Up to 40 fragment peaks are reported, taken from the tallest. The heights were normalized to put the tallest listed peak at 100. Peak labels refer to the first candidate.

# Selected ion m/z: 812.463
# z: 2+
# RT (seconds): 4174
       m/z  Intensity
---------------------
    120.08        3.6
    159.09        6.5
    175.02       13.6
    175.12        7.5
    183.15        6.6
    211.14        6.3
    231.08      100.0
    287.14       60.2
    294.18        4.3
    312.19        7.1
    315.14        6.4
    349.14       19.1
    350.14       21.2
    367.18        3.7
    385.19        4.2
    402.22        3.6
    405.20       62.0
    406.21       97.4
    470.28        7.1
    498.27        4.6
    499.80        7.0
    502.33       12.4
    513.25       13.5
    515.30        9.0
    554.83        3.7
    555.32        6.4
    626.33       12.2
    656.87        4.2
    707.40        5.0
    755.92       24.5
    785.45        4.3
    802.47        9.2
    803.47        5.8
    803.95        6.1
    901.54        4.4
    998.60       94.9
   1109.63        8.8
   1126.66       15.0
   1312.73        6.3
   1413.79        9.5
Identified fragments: 175.12 -> y1, 502.33 -> y4, 802.47 -> y7, 901.54 -> y8, 998.60 -> y9, 499.80 -> y9^2+, 1126.66 -> y10, 1312.73 -> y11, 656.87 -> y11^2+, 1413.79 -> y12, 707.40 -> y12^2+, 755.92 -> y13^2+, 211.14 -> b2, 312.19 -> b3, 498.27 -> b4, 626.33 -> b5, 785.45 -> y7-NH3, 1109.63 -> y10-NH3, 554.83 -> y10-H2O^2+, 555.32 -> y10-NH3^2+, 294.18 -> b3-H2O, 183.15 -> a2, 470.28 -> a4, 803.47 -> p-H2O^2+, 803.95 -> p-NH3^2+, 367.18 -> PTW-H2O internal, 385.19 -> PTW internal, 513.25 -> PTWQ internal, 159.09 -> imm W
Ranking:
  LPTWQPVGKN[Deamidated]LTLR - 98%
Mods: deamidation on N10 | Molecular formula: C75H122N20O20 | Monoisotopic mass: 1622.9144 Da | Backbone bonds with an ion: 9 of 13 | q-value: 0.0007 | Protein: Intercellular adhesion molecule 1 (ICAM1, Q9ERF7) | Observed mass: 1622.911 Da | Residues the ladder does not order: G8-N10, L11-L13

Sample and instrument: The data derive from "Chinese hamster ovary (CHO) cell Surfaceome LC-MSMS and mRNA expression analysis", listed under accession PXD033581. Organism of origin: Cricetulus griseus. Conditions of this sample: strain: CHO cells; material: cells; extract: cell surface capture N-glycopeptides (biotin hydrazide, streptavidin, PNGaseF release). Proteolysis: trypsin. Measured on Q Exactive HF-X.